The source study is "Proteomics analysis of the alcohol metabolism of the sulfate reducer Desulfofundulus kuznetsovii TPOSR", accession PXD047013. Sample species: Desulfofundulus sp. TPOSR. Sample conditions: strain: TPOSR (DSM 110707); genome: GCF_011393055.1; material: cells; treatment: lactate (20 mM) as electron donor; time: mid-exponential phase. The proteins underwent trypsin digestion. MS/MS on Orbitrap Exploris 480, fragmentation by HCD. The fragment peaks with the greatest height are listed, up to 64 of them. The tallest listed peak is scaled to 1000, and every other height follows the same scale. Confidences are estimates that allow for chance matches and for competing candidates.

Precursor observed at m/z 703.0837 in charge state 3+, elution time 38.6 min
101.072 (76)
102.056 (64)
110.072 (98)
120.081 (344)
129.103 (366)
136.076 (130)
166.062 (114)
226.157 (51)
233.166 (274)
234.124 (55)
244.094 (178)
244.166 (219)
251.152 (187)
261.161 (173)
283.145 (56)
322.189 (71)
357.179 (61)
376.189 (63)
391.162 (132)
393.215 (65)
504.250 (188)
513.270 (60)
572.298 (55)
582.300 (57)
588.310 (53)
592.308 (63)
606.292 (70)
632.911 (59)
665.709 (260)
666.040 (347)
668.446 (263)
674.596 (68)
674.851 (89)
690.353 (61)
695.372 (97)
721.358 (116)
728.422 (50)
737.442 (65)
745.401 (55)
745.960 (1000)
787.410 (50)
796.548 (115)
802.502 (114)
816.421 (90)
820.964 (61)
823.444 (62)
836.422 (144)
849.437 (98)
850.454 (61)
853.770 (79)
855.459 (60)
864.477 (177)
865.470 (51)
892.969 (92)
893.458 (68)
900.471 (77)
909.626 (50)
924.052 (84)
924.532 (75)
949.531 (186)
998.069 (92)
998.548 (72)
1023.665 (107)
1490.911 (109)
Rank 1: IFDQIPEGALNIKPIRVLA
Certainty: 0.99
Elemental formula: C98H163N25O26; Theoretical neutral mass: 2106.2201 Da; Share of listed intensity explained: 42%; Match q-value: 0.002; Protein: sulfate adenylyltransferase (SAMN02745219_03055, A0A1M6L4S9); Residues: 316-334; Termini: one end was not made by the enzyme
Annotated peaks: [(101.072, "immonium Q"), (102.056, "immonium E"), (120.081, "immonium F"), (233.166, "a2"), (261.161, "b2"), (357.179, "internal DQI"), (376.189, "b3"), (391.162, "internal FDQ"), (504.250, "b4"), (632.911, "y12(2+)"), (668.446, "y6"), (737.442, "y14-17(2+)"), (745.960, "y14(2+)"), (796.548, "y7"), (802.502, "y15(2+)"), (909.626, "y8"), (924.052, "y17(2+)"), (1023.665, "y9"), (1490.911, "y14")]